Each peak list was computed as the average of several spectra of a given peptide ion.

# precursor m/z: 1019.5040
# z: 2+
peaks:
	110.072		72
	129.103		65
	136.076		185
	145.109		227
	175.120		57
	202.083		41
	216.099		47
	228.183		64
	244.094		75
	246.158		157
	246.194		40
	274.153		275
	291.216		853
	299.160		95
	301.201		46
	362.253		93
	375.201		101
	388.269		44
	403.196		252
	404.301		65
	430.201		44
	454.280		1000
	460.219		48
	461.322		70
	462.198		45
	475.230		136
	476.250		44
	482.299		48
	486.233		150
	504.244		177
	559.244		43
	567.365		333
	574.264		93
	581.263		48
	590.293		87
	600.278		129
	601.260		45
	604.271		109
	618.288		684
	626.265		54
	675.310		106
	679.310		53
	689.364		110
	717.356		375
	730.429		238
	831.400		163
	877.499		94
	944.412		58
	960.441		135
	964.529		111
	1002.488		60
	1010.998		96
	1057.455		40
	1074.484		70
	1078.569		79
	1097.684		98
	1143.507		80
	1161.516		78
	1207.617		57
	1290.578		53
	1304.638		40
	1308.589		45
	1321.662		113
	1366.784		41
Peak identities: y(2) = 454.280; y(1) = 291.216; b(4) = 618.288; b(5) = 717.356; y(3) = 567.365; b(1) = 274.153; b(2) = 403.196; y(4) = 730.429; tag ion = 145.109; Y immonium = 136.076; b(3) = 504.244; b(6) = 831.400; a(1) = 246.158; b(3)-H2O = 486.233; b(7) = 960.441; b(4)-H2O = 600.278; y(9) = 1321.662; y(6) = 964.529; a(5) = 689.364; a(2) = 375.201; precursor-NH3++ = 1010.998; y(5) = 877.499; a(4) = 590.293; b(9)-H2O = 1143.507; y(7) = 1078.569; b(9) = 1161.516; int NE = 244.094; b(8) = 1074.484; y(8) = 1207.617; b(10)-H2O = 1290.578; int TN = 216.099; b(10) = 1308.589; b(4)-NH3 = 601.260; a(3) = 476.250; int NS = 202.083; b(8)-NH3 = 1057.455; y(9)-NH3 = 1304.638
Possible sequences: {"(itraq4)-EETNVNENSFYIYK(itraq4)": "99%"}
Elemental formula: C86[13C]6H136N20[15N]2O30 | Residues whose order the peaks leave open: none

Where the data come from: The biological material was derived from Plasmodium falciparum. Fragmented using HCD.